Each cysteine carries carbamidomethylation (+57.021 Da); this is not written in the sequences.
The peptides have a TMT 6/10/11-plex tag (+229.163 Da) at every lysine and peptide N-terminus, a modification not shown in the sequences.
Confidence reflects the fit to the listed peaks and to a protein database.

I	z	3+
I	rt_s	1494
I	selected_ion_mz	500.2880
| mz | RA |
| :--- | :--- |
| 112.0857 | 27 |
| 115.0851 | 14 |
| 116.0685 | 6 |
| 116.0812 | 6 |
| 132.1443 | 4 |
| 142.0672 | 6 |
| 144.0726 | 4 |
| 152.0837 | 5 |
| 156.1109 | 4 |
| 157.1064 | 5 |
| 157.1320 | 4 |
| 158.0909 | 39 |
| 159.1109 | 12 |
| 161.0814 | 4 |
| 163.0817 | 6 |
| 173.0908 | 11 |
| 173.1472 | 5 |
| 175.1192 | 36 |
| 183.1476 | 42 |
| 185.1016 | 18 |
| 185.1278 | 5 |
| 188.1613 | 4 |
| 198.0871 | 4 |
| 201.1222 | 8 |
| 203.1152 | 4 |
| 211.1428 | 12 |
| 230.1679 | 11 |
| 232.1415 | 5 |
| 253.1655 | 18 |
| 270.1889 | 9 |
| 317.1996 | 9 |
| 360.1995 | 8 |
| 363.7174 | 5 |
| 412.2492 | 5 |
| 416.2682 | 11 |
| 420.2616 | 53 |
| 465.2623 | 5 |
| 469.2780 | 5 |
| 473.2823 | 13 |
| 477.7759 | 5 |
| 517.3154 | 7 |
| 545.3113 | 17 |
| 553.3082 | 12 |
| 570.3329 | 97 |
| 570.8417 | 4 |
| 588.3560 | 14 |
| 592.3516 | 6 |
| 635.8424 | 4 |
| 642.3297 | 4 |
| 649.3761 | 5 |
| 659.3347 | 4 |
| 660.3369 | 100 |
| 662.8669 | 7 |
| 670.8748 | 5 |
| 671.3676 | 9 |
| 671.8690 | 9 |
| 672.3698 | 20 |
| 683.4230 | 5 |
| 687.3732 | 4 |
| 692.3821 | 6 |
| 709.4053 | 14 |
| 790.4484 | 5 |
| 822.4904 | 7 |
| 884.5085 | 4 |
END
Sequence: SVEDIRPLAGGR
Reliability: high
Not ruled out: none in contention
Modified residues: only the fixed ones | Monoisotopic mass: 1497.8466 Da | Intensity explained: 69% | Cleavages seen: 10 of 11 | Protein: Peptidase_S49 domain-containing protein (HaLaN_23346, A0A6A0A180) | Measured neutral mass: 1497.842 Da | Residues the ladder does not order: A9-G10
Marked peaks:
mz,ion
112.0857,imm. R-NH3
157.1064,y1-H2O
157.1320,int(LA-CO)
158.0909,y1-NH3
175.1192,y1
183.1476,int(PL-CO)
185.1278,int(LA)
211.1428,int(PL)
230.1679,cleaved tag
232.1415,y2
270.1889,int(IR)
317.1996,b1
360.1995,y4
363.7174,y7++
416.2682,b2
420.2616,y8++
465.2623,b6++
473.2823,y5
477.7759,y9++
517.3154,a3
545.3113,b3
553.3082,y6-NH3
570.3329,y6
642.3297,b4-H2O
660.3369,b4
662.8669,b11++
709.4053,y7-NH3
822.4904,y8-NH3

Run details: The study profiles the proteins of extracellular vesicles isolated from the culture medium of the microalga Haematococcus pluvialis at three growth stages (green vegetative motile, green nonmotile, red nonmotile cyst), grown under high light and sodium acetate stress. Two biological replicates per stage were TMT-labelled, pooled, and fractionated by HPLC before LC-MS/MS. Sample details: organism: Haematococcus pluvialis; material: extracellular vesicles from culture medium; treatment: high light (350 µmol/m2/s) and sodium acetate (45 mM) stress; extract: exosome protein extraction kit, tryptic peptides; method: TMT labelling, HPLC fractionation, LC-MS/MS. The digesting enzyme was trypsin.